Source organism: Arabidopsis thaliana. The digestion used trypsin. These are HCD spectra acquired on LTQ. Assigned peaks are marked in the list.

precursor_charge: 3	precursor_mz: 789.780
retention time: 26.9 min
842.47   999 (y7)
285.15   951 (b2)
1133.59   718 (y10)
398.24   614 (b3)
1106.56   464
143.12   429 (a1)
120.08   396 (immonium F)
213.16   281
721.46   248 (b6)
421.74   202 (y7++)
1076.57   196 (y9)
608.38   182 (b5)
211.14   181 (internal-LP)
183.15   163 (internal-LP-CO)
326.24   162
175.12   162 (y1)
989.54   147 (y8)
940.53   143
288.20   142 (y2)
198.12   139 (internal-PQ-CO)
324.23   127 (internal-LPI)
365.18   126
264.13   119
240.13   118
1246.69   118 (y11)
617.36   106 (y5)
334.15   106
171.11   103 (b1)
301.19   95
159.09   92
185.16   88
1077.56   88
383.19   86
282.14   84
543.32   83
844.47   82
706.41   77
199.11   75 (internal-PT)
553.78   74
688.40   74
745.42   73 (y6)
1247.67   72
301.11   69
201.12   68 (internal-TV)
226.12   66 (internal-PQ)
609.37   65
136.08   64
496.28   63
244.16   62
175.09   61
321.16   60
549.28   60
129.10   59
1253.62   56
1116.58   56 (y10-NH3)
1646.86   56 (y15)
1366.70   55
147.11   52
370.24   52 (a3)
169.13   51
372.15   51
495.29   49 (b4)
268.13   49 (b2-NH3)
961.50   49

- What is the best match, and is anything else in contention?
  (+57.02)-LNLPILPTTTIGSFPQTVELR
P(correct): 0.90
Next best: none close

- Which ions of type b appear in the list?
  b1, b2, b3, b4, b5 and b6.

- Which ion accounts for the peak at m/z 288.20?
  m/z 288.20, ion y2, the last 2 residues (LR), charge 1+.

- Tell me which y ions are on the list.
  y1, y2, y5, y6, y7, y8, y9, y10, y11 and y15.

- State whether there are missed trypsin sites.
  There are none.